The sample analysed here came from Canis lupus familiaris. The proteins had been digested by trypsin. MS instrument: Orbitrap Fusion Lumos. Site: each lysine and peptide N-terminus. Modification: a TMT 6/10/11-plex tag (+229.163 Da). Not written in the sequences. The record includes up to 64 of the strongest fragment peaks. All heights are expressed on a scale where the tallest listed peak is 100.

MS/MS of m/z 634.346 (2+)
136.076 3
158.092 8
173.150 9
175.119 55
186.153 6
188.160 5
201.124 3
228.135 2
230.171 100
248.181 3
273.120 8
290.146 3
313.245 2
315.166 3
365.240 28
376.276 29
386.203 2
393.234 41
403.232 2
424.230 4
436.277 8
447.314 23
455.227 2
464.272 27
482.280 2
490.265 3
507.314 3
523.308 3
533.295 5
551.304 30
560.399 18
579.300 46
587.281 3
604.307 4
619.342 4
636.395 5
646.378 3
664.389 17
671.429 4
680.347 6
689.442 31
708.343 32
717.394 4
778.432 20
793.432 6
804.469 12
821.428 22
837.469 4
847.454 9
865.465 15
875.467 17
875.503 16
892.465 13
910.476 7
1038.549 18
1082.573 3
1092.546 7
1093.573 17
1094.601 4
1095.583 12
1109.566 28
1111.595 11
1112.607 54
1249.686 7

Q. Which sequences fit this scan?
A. YASINSLDR
Posterior probability: 99%
Runners-up: none

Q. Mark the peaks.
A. y1 +R (175.119), y2 +D (290.146), y3 +L (403.232), y4 +S (490.265), y5 +N (604.307), y6 +I (717.394), y8 +AS (875.467), b1 +Y (393.234), b2 +A (464.272), b3 +S (551.304), b4 +I (664.389), b5 +N (778.432), b6 +S (865.465), b8 +LD (1093.573), y1-NH3 (158.092), y2-NH3 (273.120), y3-NH3 (386.203), y5-NH3 (587.281), b3-H2O (533.295), b4-H2O (646.378), b6-H2O (847.454), a1 (365.240), a2 (436.277), a3 (523.308), a4 (636.395), a6 (837.469), int. SIN (315.166), imm(Y) (136.076), cleaved tag (230.171)